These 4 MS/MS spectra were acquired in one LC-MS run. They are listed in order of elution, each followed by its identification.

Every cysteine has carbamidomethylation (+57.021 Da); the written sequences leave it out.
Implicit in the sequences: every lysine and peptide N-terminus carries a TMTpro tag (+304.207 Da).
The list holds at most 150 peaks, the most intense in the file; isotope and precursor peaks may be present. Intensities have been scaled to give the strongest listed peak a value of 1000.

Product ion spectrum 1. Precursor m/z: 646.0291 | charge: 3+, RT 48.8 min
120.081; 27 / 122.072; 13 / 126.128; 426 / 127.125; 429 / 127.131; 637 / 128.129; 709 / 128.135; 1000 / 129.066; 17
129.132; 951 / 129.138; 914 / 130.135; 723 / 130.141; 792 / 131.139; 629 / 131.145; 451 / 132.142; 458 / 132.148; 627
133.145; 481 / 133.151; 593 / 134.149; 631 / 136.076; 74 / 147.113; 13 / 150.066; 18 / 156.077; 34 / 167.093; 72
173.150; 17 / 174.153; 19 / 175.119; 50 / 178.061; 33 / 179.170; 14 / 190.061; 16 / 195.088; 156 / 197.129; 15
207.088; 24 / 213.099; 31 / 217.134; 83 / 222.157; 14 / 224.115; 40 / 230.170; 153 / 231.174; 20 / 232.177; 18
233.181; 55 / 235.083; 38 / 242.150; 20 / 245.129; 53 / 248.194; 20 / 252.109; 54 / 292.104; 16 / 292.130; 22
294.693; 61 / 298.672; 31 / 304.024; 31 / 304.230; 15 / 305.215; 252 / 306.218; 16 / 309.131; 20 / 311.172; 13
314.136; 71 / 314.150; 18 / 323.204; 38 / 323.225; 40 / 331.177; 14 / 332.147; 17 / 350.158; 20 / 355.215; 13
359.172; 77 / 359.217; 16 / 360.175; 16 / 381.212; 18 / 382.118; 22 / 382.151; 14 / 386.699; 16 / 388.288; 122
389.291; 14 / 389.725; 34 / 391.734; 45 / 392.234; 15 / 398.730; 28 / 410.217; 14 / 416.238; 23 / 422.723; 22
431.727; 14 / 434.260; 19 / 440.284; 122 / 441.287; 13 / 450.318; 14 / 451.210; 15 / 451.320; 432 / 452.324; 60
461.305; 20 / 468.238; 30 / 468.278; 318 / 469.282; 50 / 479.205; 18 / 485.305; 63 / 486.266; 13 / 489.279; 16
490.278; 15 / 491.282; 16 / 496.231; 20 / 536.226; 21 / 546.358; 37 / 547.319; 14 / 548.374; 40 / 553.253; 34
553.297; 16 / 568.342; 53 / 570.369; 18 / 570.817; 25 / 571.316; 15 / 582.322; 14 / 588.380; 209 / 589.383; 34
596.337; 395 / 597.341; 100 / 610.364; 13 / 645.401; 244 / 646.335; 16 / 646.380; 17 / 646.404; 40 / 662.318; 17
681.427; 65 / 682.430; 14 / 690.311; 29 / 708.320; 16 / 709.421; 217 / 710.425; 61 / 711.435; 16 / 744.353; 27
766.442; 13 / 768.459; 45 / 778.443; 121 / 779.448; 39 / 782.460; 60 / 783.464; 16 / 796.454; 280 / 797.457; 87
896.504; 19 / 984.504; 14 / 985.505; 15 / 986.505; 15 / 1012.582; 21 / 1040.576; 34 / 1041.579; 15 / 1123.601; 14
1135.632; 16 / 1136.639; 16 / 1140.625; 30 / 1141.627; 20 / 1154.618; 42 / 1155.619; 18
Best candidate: YQLSPFNHGHK, very high
Ion assignments:
128.135 → tag reporter
129.132 → tag reporter
129.138 → tag reporter
130.141 → tag reporter
130.135 → tag reporter
128.129 → tag reporter
127.131 → tag reporter
134.149 → tag reporter
131.139 → tag reporter
132.148 → tag reporter
133.151 → tag reporter
133.145 → tag reporter
132.142 → tag reporter
131.145 → tag reporter
451.320 → y1
127.125 → tag reporter
126.128 → tag reporter
596.337 → b2
468.278 → b1
796.454 → b4
305.215 → tag ion
709.421 → b3
588.380 → y2
195.088 → int. HG
440.284 → a1
778.443 → b4-H2O
597.341 → b2 iso1
797.457 → b4 iso1
217.134 → int. PF-CO
359.172 → int. PFN
136.076 → imm Y
167.093 → int. HG-CO
681.427 → a3
294.693 → y2²⁺
710.425 → b3 iso1
782.460 → y4
452.324 → y1 iso1
252.109 → int. NH
568.342 → a2
245.129 → int. PF
469.282 → b1 iso1
391.734 → y4²⁺
768.459 → a4
1154.618 → b7
224.115 → int. NH-CO
779.448 → b4-H2O iso1
323.204 → y3²⁺
589.383 → y2 iso1
1040.576 → b6
553.253 → int. PFNHG
1140.625 → y7
690.311 → int. PFNHGH
120.081 → imm F
570.817 → y7²⁺
1012.582 → a6
496.231 → int. PFNH
242.150 → int. QL
1141.627 → y7 iso1
309.131 → int. NHG
896.504 → y5
1155.619 → b7 iso1
570.369 → y2-H2O
332.147 → int. HGH
783.464 → y4 iso1
360.175 → int. PFN iso1
306.218 → tag ion iso1
392.234 → y4²⁺ iso1
571.316 → y7²⁺ iso1
1041.579 → b6 iso1
682.430 → a3 iso1
1123.601 → y7-NH3
441.287 → a1 iso1

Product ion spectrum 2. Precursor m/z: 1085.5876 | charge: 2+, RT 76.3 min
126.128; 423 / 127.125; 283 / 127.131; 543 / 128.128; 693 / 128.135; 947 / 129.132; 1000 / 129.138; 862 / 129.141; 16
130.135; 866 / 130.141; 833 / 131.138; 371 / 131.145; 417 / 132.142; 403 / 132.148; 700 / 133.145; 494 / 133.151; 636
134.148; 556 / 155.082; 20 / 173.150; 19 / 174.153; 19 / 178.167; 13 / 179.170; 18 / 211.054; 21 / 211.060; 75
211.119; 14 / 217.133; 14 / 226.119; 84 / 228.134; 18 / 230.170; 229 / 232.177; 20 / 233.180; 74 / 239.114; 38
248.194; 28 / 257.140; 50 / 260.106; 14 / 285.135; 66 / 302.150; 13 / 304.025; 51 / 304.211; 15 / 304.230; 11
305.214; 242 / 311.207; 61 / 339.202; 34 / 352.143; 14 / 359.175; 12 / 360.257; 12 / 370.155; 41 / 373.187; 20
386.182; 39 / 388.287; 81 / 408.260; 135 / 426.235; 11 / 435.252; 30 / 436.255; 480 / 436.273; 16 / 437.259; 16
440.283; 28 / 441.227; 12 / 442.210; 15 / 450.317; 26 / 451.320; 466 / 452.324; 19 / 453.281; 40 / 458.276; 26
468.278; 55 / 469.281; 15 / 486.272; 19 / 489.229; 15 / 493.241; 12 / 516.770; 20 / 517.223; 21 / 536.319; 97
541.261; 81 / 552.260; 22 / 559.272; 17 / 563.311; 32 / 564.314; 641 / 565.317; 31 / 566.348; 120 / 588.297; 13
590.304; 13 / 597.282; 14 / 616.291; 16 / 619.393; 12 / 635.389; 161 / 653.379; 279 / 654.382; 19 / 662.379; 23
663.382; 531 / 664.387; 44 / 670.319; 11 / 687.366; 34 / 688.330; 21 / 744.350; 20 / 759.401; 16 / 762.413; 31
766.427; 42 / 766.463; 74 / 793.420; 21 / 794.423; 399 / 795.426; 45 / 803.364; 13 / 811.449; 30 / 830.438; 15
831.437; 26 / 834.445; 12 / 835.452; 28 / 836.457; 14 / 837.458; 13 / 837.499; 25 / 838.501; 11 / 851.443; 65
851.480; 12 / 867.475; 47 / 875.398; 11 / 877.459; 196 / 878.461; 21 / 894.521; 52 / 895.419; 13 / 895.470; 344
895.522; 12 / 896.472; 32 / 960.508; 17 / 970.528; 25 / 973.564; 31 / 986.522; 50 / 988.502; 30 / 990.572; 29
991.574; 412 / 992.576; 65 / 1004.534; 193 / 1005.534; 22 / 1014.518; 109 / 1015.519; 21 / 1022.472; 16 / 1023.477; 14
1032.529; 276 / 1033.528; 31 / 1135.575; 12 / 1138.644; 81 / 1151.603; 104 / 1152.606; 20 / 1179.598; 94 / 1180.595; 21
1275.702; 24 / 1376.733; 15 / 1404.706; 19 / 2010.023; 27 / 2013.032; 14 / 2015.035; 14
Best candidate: MQVMTHFPGAISDK, very high
Ion assignments:
129.132 → tag reporter
128.135 → tag reporter
130.135 → tag reporter
129.138 → tag reporter
130.141 → tag reporter
132.148 → tag reporter
128.128 → tag reporter
564.314 → b2
133.151 → tag reporter
134.148 → tag reporter
127.131 → tag reporter
663.382 → b3
133.145 → tag reporter
436.255 → b1
451.320 → y1
126.128 → tag reporter
131.145 → tag reporter
991.574 → y7
132.142 → tag reporter
794.423 → b4
131.138 → tag reporter
895.470 → b5
127.125 → tag reporter
653.379 → y3
1032.529 → b6
305.214 → tag ion
877.459 → b5-H2O
1004.534 → a6
635.389 → a3
408.260 → a1
566.348 → y2
1014.518 → b6-H2O
1151.603 → a7
536.319 → a2
1179.598 → b7
226.119 → int. PGA
1138.644 → y8
541.261 → int. PGAISD
766.463 → y4
285.135 → int. HF
992.576 → y7 iso1
894.521 → y6
257.140 → int. HF-CO
867.475 → a5
795.426 → b4 iso1
664.387 → b3 iso1
766.427 → a4
370.155 → int. MTH
386.182 → int. THF
239.114 → int. TH
339.202 → int. PGAI
896.472 → b5 iso1
1033.528 → b6 iso1
565.317 → b2 iso1
973.564 → y7-H2O
837.499 → y5
1275.702 → y9
1005.534 → a6 iso1
1180.595 → b7 iso1
1015.519 → b6-H2O iso1
517.223 → int. MTHF
878.461 → b5-H2O iso1
373.187 → int. FPGA
155.082 → int. PG
1152.606 → a7 iso1
452.324 → y1 iso1
654.382 → y3 iso1
1404.706 → b10
228.134 → int. QV
759.401 → b11²⁺
437.259 → b1 iso1
129.141 → tag reporter
352.143 → int. MTH-H2O
211.119 → int. TH-CO
302.150 → int. FPG
590.304 → b7²⁺
359.175 → int. QVM
895.522 → y6 iso1
838.501 → y5 iso1
426.235 → int. PGAIS

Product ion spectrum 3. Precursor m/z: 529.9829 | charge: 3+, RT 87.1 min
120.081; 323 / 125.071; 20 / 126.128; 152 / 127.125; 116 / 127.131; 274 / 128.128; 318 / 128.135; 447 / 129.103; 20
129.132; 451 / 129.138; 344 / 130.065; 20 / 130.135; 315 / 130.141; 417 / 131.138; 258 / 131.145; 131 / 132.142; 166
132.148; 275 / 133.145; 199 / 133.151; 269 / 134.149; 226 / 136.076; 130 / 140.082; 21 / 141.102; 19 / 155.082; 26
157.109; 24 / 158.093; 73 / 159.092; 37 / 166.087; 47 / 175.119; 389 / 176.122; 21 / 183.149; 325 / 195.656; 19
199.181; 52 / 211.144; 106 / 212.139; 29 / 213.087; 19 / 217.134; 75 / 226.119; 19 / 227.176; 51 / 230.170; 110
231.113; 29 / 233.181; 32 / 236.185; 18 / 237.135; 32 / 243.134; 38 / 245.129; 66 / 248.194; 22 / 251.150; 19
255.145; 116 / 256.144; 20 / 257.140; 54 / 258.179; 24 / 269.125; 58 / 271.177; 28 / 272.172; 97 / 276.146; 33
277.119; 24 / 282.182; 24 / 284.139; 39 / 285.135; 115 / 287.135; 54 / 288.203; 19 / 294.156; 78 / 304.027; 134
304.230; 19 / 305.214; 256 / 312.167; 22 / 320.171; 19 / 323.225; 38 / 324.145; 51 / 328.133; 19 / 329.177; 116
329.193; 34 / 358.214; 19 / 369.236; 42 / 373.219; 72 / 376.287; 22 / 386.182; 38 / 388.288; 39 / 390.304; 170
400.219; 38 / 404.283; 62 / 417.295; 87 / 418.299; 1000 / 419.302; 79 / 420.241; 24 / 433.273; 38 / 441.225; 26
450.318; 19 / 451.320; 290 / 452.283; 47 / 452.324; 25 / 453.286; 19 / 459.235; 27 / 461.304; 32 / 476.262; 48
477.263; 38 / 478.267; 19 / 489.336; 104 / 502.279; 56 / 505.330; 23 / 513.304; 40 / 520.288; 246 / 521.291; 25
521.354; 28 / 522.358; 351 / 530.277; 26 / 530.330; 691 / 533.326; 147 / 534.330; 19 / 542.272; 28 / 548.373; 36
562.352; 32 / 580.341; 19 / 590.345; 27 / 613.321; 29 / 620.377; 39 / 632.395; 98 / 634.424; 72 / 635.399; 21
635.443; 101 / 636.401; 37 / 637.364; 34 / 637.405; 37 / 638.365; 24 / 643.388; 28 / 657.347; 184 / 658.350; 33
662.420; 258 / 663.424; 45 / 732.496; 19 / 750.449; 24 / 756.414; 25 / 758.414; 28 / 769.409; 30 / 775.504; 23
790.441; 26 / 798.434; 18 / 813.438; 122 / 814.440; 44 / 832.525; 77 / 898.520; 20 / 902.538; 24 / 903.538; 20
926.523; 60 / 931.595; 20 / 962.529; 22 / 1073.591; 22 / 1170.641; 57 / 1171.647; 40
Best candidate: LPFLGVHFTPR, very high
Ion assignments:
418.299 → b1
129.132 → tag reporter
128.135 → tag reporter
130.141 → tag reporter
175.119 → y1
129.138 → tag reporter
120.081 → imm F
128.128 → tag reporter
130.135 → tag reporter
132.148 → tag reporter
127.131 → tag reporter
133.151 → tag reporter
662.420 → b3
131.138 → tag reporter
305.214 → tag ion
520.288 → y4
134.149 → tag reporter
133.145 → tag reporter
657.347 → y5
390.304 → a1
132.142 → tag reporter
126.128 → tag reporter
131.145 → tag reporter
813.438 → y7
127.125 → tag reporter
255.145 → y2-NH3
329.177 → y5²⁺
285.135 → int. HF
272.172 → y2
419.302 → b1 iso1
294.156 → int. GVH
832.525 → b5
217.134 → int. PF-CO
158.093 → y1-NH3
373.219 → y3
634.424 → a3
245.129 → int. PF
926.523 → y8
1170.641 → y10
502.279 → y4-H2O
257.140 → int. HF-CO
663.424 → b3 iso1
814.440 → y7 iso1
1171.647 → y10 iso1
386.182 → int. HFT
658.350 → y5 iso1
237.135 → int. VH
441.225 → int. GVHF
756.414 → y6
521.291 → y4 iso1
157.109 → y1-H2O
775.504 → b4
1073.591 → y9
176.122 → y1 iso1
931.595 → b6
320.171 → y5-H2O²⁺
358.214 → int. PFL

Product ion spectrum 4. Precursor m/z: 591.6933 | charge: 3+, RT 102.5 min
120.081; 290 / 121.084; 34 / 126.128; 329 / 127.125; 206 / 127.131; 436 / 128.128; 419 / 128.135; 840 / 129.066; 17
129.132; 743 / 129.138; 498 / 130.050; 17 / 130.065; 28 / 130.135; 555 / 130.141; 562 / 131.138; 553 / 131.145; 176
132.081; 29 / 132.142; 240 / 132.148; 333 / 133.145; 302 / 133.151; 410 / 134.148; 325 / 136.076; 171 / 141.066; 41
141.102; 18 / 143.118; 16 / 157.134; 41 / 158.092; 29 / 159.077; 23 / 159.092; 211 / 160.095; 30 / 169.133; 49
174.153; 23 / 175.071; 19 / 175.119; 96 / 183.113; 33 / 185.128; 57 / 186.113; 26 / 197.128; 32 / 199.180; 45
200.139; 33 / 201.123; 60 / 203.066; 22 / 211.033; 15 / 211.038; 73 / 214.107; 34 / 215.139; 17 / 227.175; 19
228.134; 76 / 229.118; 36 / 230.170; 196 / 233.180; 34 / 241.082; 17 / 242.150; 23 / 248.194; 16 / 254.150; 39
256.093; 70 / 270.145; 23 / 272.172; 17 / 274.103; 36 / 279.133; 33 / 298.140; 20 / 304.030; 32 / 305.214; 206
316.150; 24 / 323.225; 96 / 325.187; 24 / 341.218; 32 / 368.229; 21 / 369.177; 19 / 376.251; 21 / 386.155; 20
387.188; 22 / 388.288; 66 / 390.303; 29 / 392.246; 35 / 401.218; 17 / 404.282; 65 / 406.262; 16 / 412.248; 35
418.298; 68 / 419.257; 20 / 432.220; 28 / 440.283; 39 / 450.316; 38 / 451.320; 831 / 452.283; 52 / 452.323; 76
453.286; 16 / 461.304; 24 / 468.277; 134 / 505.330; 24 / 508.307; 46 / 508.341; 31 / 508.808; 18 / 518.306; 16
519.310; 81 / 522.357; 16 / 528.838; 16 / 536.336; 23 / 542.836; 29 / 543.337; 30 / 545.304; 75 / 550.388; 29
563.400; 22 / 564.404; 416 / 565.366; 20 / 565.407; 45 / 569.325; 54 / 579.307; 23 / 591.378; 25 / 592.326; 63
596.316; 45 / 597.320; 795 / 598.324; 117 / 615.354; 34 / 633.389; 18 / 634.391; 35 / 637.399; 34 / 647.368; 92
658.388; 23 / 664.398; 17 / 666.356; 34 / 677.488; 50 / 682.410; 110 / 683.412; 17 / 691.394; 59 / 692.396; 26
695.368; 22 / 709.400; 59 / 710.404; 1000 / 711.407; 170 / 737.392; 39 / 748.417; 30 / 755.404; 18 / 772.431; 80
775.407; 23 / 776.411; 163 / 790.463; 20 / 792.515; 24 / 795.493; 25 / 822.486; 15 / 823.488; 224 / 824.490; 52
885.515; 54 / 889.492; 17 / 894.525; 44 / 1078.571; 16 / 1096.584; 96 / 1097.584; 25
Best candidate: YEILASDLLK, very high
Ion assignments:
710.404 → b3
128.135 → tag reporter
451.320 → y1
597.320 → b2
129.132 → tag reporter
130.141 → tag reporter
130.135 → tag reporter
131.138 → tag reporter
129.138 → tag reporter
127.131 → tag reporter
128.128 → tag reporter
564.404 → y2
133.151 → tag reporter
132.148 → tag reporter
126.128 → tag reporter
134.148 → tag reporter
133.145 → tag reporter
132.142 → tag reporter
823.488 → b4
127.125 → tag reporter
305.214 → tag ion
131.145 → tag reporter
136.076 → imm Y
711.407 → b3 iso1
468.277 → b1
598.324 → b2 iso1
682.410 → a3
1096.584 → b7
452.323 → y1 iso1
256.093 → int. ASD-H2O
201.123 → int. DL-CO
185.128 → int. LA
569.325 → a2
824.490 → b4 iso1
677.488 → y3
199.180 → int. IL-CO
565.407 → y2 iso1
894.525 → b5
157.134 → int. LA-CO
141.066 → int. AS-H2O
229.118 → int. DL
274.103 → int. ASD
795.493 → a4
1097.584 → b7 iso1
792.515 → y4
316.150 → int. SDL
159.077 → int. AS
579.307 → b2-H2O
387.188 → int. LASD
203.066 → int. SD
298.140 → int. SDL-H2O
227.175 → int. IL
175.071 → int. SD-CO
683.412 → a3 iso1
1078.571 → b7-H2O

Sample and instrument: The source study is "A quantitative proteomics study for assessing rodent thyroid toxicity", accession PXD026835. Taxon: Rattus norvegicus. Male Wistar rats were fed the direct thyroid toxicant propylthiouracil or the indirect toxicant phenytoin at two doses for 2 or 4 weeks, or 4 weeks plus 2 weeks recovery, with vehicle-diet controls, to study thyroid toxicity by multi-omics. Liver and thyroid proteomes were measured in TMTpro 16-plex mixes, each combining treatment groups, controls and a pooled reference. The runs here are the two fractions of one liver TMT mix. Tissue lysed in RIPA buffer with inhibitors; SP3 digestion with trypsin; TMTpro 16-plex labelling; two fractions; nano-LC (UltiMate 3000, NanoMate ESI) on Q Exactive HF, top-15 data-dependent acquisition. Experimental condition: strain: Wistar (RjHan:WI), male; material: liver; fraction: 1. enzyme=trypsin. These are HCD spectra acquired on Q Exactive HF.